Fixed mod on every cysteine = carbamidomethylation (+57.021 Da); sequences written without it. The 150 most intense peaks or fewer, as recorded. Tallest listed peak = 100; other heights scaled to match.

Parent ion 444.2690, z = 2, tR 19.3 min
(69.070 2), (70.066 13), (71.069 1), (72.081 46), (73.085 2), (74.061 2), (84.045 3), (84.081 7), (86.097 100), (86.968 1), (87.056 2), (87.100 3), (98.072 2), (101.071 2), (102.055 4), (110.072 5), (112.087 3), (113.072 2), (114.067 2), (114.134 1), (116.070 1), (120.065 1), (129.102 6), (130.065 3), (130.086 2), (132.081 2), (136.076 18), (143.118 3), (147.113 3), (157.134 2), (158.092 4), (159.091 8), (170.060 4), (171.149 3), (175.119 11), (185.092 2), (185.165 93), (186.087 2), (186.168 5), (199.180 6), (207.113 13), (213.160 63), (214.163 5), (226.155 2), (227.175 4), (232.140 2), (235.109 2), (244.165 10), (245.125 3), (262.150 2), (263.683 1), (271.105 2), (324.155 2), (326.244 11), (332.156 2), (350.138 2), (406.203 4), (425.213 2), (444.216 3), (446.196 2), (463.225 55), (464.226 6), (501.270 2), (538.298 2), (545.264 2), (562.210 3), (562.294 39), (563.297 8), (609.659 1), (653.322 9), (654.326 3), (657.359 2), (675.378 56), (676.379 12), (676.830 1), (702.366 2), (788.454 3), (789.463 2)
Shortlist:
1. VILVGGSSR (confidence 0.99)
Formula: C38H70N12O12
Calculated monoisotopic mass: 886.5236 Da
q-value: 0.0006
Protein match: Chaperone protein DnaK (dnaK, E6MK02)
Protein's organism: Pseudoramibacter alactolyticus
Neutral mass: 886.523 Da
Peak annotations:
175.119 → y1
262.150 → y2
406.203 → y4
463.225 → y5
562.294 → y6
675.378 → y7
213.160 → b2
326.244 → b3
158.092 → y1-NH3
245.125 → y2-NH3
332.156 → y3-NH3
446.196 → y5-NH3
545.264 → y6-NH3
185.165 → a2
199.180 → internal IL-CO
227.175 → internal IL
72.081 → imm(V)
86.097 → imm(L/I)
112.087 → imm(R-NH3)
73.085 → imm(V)+i
87.100 → imm(L/I)+i
186.168 → a2+i
214.163 → b2+i
464.226 → y5+i
563.297 → y6+i
676.379 → y7+i

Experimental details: The study's record names Anaerostipes caccae and Pseudoramibacter alactolyticus. Digestion of the proteins employed trypsin. Acquisition details: instrument Q Exactive, fragmentation HCD.